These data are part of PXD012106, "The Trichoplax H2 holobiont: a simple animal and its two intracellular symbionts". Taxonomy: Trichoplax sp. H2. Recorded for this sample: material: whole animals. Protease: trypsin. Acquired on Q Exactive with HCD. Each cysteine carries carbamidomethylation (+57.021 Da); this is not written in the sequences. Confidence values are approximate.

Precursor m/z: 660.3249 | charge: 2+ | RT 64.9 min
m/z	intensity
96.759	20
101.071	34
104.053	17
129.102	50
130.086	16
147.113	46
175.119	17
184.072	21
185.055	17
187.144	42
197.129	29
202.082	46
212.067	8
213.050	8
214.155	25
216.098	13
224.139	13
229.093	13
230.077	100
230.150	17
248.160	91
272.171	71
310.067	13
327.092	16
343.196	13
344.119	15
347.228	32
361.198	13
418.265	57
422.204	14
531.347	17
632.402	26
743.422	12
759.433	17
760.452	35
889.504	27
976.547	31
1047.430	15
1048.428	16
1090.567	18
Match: NDNSEQTIAVTK
Assignment confidence: 0.99
Share of listed intensity explained: 65%; Backbone bonds with an ion: 10 of 11; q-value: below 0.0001; From protein: Peptidase S1 domain-containing protein (TRIADDRAFT_63971, B3RWR7); Position in protein: 119-130; Order not fixed by the main ion series: N1-D2
Identified fragments: 147.113 = y1, 248.160 = y2, 347.228 = y3, 418.265 = y4, 531.347 = y5, 632.402 = y6, 760.452 = y7, 889.504 = y8, 976.547 = y9, 1090.567 = y10, 230.077 = b2, 344.119 = b3, 129.102 = y1-H2O, 130.086 = y1-NH3, 230.150 = y2-H2O, 743.422 = y7-NH3, 212.067 = b2-H2O, 213.050 = b2-NH3, 327.092 = b3-NH3, 202.082 = a2, 343.196 = internal-QTI, 101.071 = immonium Q